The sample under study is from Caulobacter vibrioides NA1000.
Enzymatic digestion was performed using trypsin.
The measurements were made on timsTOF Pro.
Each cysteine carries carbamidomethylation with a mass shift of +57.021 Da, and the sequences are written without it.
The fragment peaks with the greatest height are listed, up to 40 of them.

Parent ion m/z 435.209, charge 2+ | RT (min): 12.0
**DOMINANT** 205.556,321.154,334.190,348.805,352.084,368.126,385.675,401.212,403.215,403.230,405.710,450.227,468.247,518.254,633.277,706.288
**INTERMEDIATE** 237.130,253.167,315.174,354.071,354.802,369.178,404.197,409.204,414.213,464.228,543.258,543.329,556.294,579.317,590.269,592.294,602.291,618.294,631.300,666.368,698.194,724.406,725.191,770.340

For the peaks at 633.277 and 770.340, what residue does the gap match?
The gap comes to 137.063. The residue that fits is histidine (H), residue mass 137.059.

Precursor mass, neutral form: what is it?
The calculation (m/z − 1.00728) × 2 returns 868.403 Da.

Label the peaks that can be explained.
403.23 (y3 +VRE) | 518.25 (y4 +D) | 633.28 (y5 +D) | 770.34 (y6 +H) | 385.68 (y6^2+) | 237.13 (b2 +VH)

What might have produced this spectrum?
VHDDVRE [95%]

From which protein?
Exodeoxyribonuclease III (CCNA_03821, A0A0H3CG43), residues 246 to 252.

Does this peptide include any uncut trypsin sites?
1 skipped, after R6.

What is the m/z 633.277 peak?
Ion y5 is the peak at m/z 633.277: the last 5 residues (DDVRE), charge 1+.